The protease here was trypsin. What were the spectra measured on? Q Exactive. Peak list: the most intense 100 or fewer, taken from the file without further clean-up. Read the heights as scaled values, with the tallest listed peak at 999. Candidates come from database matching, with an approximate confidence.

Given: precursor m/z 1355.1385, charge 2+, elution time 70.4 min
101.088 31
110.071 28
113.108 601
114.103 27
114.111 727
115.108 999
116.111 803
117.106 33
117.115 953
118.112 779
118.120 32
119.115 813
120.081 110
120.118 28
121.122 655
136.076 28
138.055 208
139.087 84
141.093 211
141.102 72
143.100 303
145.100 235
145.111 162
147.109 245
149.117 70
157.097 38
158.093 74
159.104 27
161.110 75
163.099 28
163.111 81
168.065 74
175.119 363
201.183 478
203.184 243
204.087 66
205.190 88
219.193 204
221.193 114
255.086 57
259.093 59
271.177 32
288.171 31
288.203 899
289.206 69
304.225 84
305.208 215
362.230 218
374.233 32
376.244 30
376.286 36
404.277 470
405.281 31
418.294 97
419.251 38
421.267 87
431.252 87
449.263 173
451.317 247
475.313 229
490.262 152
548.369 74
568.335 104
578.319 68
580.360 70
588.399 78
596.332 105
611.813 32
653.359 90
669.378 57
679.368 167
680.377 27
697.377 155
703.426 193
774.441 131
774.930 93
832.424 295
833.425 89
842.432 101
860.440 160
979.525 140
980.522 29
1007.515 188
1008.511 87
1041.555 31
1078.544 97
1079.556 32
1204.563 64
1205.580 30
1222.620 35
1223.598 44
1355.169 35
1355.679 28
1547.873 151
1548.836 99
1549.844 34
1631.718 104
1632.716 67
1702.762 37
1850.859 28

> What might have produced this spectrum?
(+304.21)-GSFTYFAPSNEAWDNLDSDIR (almost certain)

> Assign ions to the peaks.
113.108 -> reporter ion | 114.103 -> reporter ion | 114.111 -> reporter ion | 115.108 -> reporter ion | 116.111 -> reporter ion | 117.106 -> reporter ion | 117.115 -> reporter ion | 118.112 -> reporter ion | 118.120 -> reporter ion | 119.115 -> reporter ion | 120.118 -> reporter ion | 121.122 -> reporter ion | 136.076 -> Imm-Y | 158.093 -> y_1-NH3 | 175.119 -> y_1 | 271.177 -> y_2-NH3 | 288.203 -> y_2 | 289.206 -> y_2 M+1 | 362.230 -> b_1 | 421.267 -> a_2 | 431.252 -> b_2-H2O | 449.263 -> b_2 | 490.262 -> y_4 | 568.335 -> a_3 | 578.319 -> b_3-H2O | 596.332 -> b_3 | 679.368 -> b_4-H2O | 680.377 -> b_4-H2O M+1 | 697.377 -> b_4 | 832.424 -> y_7 | 833.425 -> y_7 M+1 | 842.432 -> b_5-H2O | 860.440 -> b_5 | 1007.515 -> b_6 | 1008.511 -> b_6 M+1 | 1078.544 -> b_7 | 1079.556 -> b_7 M+1 | 1204.563 -> y_10 | 1631.718 -> y_14 | 1632.716 -> y_14 M+1 | 1702.762 -> y_15

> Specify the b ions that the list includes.
b1, b2, b3, b4, b5, b6 and b7.

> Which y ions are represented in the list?
y1, y2, y4, y7, y10, y14 and y15.

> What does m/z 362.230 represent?
The m/z 362.230 peak is b_1, meaning the first residue (G), charge 1+.